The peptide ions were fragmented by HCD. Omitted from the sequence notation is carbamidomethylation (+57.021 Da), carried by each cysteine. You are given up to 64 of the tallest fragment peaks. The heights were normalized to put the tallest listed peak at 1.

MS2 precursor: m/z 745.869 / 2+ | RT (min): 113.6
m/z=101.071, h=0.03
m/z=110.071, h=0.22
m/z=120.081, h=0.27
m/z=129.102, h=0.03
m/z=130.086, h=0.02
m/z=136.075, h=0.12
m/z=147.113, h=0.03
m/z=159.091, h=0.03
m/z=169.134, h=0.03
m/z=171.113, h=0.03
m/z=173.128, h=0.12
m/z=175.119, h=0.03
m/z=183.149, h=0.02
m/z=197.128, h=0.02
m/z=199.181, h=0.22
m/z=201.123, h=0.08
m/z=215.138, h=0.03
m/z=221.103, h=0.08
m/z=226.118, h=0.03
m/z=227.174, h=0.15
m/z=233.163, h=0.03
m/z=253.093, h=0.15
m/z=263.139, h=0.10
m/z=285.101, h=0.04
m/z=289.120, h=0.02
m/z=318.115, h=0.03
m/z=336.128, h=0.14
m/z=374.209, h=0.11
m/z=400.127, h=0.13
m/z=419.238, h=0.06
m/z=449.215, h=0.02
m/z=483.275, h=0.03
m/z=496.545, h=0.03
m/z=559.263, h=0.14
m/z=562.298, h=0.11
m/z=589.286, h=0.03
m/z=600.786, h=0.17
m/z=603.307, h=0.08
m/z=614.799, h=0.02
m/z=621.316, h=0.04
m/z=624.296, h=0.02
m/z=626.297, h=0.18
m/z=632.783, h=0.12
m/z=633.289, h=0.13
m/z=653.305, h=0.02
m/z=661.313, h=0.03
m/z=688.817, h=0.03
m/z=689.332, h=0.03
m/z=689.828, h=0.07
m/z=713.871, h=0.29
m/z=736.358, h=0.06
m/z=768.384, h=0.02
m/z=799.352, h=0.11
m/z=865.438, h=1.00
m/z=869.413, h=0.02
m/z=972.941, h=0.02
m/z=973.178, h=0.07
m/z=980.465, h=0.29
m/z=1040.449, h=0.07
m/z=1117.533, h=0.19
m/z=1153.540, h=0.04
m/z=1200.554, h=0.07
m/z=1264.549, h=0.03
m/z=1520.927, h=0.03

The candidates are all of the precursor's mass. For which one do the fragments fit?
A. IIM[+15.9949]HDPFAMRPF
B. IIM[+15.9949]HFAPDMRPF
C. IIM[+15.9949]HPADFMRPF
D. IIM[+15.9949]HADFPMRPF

A.

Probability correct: 99%
Peak annotations: imm H at 110.07, imm F at 120.08, a(2) at 199.18, b(2) at 227.17, int(HD) at 253.09, y(2) at 263.14, int(M[+15.9949]H) at 285.10, b(3) at 374.21, int(M[+15.9949]HD) at 400.13, y(3) at 419.24, y(9)^2 at 559.26, b(5)-CH4SO at 562.30, y(10)-CH4SO^2 at 600.79, int(PFAMR) at 603.31, b(10)^2 at 614.80, y(5) at 621.32, b(5) at 626.30, y(10)^2 at 632.78, y(10)^2+i at 633.29, y(11)^2 at 689.33, p-CH4SO^2 at 713.87, y(6) at 768.38, y(7) at 865.44, y(8) at 980.47, y(9) at 1117.53, y(10)-CH4SO at 1200.55, y(10) at 1264.55